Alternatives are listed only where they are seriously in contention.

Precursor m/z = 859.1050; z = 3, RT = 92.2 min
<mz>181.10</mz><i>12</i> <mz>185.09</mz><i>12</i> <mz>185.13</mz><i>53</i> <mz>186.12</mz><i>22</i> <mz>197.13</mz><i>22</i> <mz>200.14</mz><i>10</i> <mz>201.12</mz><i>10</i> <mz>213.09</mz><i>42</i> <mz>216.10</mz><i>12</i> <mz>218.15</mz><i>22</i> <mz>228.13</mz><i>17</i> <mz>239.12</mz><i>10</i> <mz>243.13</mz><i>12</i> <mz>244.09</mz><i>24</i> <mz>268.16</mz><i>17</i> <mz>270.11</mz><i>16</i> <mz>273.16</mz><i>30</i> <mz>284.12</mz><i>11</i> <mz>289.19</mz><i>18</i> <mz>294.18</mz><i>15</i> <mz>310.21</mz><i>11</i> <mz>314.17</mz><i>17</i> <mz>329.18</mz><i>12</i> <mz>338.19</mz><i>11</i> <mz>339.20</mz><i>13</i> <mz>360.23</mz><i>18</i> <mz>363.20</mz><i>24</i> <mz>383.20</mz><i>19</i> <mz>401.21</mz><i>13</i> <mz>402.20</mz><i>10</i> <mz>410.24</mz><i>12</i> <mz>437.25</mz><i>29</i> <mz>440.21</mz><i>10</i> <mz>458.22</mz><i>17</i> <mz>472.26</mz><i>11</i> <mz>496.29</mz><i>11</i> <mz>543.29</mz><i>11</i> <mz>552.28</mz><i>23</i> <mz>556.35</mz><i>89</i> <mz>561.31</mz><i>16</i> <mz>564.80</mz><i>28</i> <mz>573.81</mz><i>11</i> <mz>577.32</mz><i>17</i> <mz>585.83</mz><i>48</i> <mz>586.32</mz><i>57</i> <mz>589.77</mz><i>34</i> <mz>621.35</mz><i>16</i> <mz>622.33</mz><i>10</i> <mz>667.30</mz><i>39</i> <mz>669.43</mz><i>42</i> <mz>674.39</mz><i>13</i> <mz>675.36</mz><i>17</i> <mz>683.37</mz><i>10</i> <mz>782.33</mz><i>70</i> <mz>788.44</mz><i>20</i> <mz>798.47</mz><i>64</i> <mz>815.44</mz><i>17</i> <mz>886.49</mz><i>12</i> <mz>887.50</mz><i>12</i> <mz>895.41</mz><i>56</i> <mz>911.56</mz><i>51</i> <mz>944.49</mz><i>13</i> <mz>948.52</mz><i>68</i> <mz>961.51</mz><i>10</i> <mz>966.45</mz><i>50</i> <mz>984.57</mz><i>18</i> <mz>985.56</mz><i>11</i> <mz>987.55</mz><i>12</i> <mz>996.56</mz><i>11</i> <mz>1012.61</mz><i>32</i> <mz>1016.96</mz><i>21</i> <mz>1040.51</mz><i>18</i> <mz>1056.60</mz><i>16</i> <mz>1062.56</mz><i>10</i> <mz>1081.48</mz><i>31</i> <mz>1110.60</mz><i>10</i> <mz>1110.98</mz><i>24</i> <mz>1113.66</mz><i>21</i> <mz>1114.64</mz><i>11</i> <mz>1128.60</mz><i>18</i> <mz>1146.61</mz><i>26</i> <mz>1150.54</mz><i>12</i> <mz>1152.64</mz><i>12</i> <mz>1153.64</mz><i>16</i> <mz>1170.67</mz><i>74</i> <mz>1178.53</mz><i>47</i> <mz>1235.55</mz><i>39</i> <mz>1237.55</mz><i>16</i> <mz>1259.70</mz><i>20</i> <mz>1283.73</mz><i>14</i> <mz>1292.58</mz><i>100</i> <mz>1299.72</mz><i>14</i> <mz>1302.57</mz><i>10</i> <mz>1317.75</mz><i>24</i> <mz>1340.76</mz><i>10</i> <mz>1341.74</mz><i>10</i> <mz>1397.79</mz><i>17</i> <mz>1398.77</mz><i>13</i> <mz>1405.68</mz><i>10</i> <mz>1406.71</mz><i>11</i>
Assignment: WPVLPHGVGLNIGGPDALDDDYVR (firm)
Formula: C117H175N31O35 | Protein's organism: Myxococcus xanthus | Order not fixed by the main ion series: W1-L4, P5-V8, Y22-R24
Peaks accounted for:
y12 1292.58
y6 782.33
b11 2+ 13C 586.32
y7 895.41
y8 966.45
b11 2+ 585.83
y10 1178.53
y5 667.30
y11 1235.55
y10 2+ 589.77
y9 1081.48
y3 437.25
y4 552.28
y20 2+ 1040.51
internal IGG 228.13
internal GPD 270.11
b10 1056.60
internal PHGVGL 561.31
b12 1283.73
b11-H2O 1152.64
b8 886.49
b9 2+ 472.26
internal PDA 284.12
internal PVL 310.21
b4 496.29
b13 1340.76
y13 1405.68

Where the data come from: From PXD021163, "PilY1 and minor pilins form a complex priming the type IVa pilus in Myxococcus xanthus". Species sampled: Myxococcus xanthus DK 1622. Sample conditions: strain: DK1622 derivative. Proteins were proteolysed with trypsin. Acquisition was done on Q Exactive.